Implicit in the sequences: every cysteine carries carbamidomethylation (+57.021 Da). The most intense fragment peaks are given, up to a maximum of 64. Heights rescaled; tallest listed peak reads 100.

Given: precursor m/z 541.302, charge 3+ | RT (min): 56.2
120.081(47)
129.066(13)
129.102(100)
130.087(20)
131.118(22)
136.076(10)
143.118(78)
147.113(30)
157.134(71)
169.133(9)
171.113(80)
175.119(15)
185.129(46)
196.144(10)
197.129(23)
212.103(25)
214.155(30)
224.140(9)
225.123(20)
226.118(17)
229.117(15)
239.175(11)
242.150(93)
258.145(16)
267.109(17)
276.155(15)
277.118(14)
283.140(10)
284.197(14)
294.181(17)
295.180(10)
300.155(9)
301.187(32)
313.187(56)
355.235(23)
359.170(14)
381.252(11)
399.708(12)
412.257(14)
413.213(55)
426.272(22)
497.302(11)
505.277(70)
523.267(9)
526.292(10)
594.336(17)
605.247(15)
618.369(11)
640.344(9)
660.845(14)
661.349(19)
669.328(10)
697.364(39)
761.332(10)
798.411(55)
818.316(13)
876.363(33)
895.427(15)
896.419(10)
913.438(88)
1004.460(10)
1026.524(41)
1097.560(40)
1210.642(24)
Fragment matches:
y1-H2O: 129.10
y1-NH3: 130.09
a2: 143.12
y1: 147.11
AI-CO internal: 157.13
b2: 171.11
AI internal: 185.13
IQ-CO internal: 214.16
ID internal: 229.12
IQ internal: 242.15
y2-H2O: 258.15
HE internal: 267.11
y2: 276.16
b3: 284.20
AID internal: 300.16
AIQ internal: 313.19
IQL internal: 355.24
y7(2+): 399.71
b4: 412.26
y3: 413.21
AIQL internal: 426.27
y4: 526.29
y5: 640.34
y12-H2O(2+): 660.85
y12-NH3(2+): 661.35
y6: 697.36
y7: 798.41
y8-H2O: 895.43
y8-NH3: 896.42
y8: 913.44
y9: 1026.52
y10: 1097.56
y11: 1210.64
Ranked matches:
1. VAIQLAIDTGNIHEK (secure)
Mods: none | Formula: C71H120N20O23 | Cleavages seen: 13 of 14 | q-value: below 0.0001 | Source protein: Peptidase, M16 (Pitrilysin) family (MXAN_1624, Q1DBU7) | Species: Myxococcus xanthus | Observed mass: 1620.884 Da

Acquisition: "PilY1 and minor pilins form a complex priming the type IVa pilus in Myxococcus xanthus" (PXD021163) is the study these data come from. Derived from Myxococcus xanthus DK 1622. Sample details: strain: DK1622 derivative. Proteins were proteolysed with trypsin. The measurements were made on Q Exactive.